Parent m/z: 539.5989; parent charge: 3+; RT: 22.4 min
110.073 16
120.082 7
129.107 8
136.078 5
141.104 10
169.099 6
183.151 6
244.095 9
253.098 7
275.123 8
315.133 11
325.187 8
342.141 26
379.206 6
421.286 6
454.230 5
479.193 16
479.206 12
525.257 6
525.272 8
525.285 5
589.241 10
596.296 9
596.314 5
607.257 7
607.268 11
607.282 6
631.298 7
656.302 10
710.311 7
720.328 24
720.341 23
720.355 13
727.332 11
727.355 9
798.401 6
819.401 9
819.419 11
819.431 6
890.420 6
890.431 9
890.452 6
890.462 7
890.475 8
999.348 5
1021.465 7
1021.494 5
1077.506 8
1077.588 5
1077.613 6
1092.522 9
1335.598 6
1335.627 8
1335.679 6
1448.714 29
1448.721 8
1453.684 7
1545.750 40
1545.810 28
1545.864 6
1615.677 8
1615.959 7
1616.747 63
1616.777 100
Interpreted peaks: 342.141 -> y3; 479.206 -> y4; 607.257 -> y5; 720.341 -> y6; 819.419 -> y7; 890.452 -> y8; 1021.494 -> y9; 1092.522 -> y10; 1335.598 -> y12; 1448.714 -> y13; 1545.750 -> y14; 169.099 -> b2; 525.272 -> b5; 596.296 -> b6; 727.355 -> b7; 589.241 -> y5-H2O; 710.311 -> b7-NH3; 141.104 -> a2; 315.133 -> internal-NEA; 325.187 -> internal-PLN; 454.230 -> internal-PLNE; 110.073 -> imm(H)
Peptide call: APLNEAMAVLQHHDA, very high, 99%
PTMs: none
Formula: C69H109N21O22S
Theoretical neutral mass: 1615.7777 Da
Explained intensity: 35%
Protein: Lysosomal alpha-mannosidase (MAN2B1, O00754)
Taxon: Homo sapiens

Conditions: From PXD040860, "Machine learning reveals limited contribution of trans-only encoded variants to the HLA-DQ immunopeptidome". This sample is of Homo sapiens origin. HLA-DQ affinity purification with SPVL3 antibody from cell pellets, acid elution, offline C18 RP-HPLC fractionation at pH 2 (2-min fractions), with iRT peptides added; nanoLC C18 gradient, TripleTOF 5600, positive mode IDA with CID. The spectra come from peptides that were not subjected to protease digestion. Instrument for these spectra: TripleTOF 5600.